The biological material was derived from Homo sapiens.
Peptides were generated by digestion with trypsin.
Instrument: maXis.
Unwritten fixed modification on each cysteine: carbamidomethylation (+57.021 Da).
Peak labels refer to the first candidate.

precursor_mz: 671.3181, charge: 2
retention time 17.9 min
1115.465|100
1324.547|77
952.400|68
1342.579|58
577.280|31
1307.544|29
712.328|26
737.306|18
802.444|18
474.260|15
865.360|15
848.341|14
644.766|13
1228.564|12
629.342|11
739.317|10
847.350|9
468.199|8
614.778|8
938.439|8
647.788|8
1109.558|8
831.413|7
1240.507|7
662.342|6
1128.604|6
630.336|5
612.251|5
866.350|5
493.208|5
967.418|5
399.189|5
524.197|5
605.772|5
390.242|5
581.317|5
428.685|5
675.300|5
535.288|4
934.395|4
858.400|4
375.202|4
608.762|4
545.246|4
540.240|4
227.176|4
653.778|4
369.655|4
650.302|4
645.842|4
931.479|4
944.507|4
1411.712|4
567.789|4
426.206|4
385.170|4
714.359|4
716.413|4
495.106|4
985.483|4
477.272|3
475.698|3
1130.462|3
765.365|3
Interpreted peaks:
- y5, 577.280
- y6 +C, 737.306
- y7 +Q, 865.360
- y8 +S, 952.400
- y9 +Y, 1115.465
- y10 +L, 1228.564
- y10^2+, 614.778
- b2 +IL, 227.176
- b3 +Y, 390.242
- b4 +S, 477.272
- b6 +QC, 765.365
- y7-H2O, 847.350
- y7-NH3, 848.341
- y8-H2O, 934.395
- y10-H2O^2+, 605.772
ID: ILYSQCGDVMR
Probability correct: 0.99
Molecular formula: C56H92N16O18S2
Precursor error: -0.0 ppm
Matched intensity: 40%
Bonds covered: 6 of 10
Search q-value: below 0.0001